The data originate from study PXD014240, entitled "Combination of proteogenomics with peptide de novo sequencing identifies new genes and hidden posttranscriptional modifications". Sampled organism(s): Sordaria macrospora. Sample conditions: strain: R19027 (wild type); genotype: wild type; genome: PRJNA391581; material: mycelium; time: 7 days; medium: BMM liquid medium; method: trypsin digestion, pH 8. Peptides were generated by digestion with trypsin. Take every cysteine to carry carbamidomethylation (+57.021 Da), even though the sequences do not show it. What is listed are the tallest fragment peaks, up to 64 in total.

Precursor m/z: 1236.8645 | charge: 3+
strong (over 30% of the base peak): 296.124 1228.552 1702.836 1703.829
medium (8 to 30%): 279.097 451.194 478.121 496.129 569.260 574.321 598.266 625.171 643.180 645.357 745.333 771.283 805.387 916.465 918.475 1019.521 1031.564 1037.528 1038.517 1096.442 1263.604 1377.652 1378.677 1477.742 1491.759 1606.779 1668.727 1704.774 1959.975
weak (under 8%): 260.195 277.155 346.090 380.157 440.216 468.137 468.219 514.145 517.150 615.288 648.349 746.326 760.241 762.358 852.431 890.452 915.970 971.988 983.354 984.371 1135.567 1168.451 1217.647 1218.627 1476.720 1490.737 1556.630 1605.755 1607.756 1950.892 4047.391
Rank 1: NAGPGAFFKFPEGGVESSGNGGAGNSFGDAGNDDDLYN, good
Precursor mass error: +1.2 ppm
Bonds covered: 12 of 37
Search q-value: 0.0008
Protein match: CDC48 protein (SMACR_00109, A0A8S8ZNS3)
Precursor neutral mass: 3707.572 Da
Order not shown by the fragments: N1-A6, P11-E12, S17-N20, G21-F27, G28-L36, Y37-N38
Assigned peaks: {"296.124": "y2+", "1037.528": "b10+", "279.097": "y2-NH3+", "451.194": "b6-NH3+", "598.266": "b7-NH3+", "745.333": "b8-NH3+", "1377.652": "b14+", "1019.521": "b10-H2O+", "569.260": "int(PEGGVE)", "1263.604": "b12+", "1605.755": "b16+", "615.288": "b7+", "648.349": "int(PGAFFK)", "890.452": "b9+", "1950.892": "b20+", "1168.451": "y11+", "762.358": "b8+", "440.216": "int(PEGGV)", "380.157": "b5-NH3+", "346.090": "int(DDD)", "1476.720": "b15+", "468.219": "b6+"}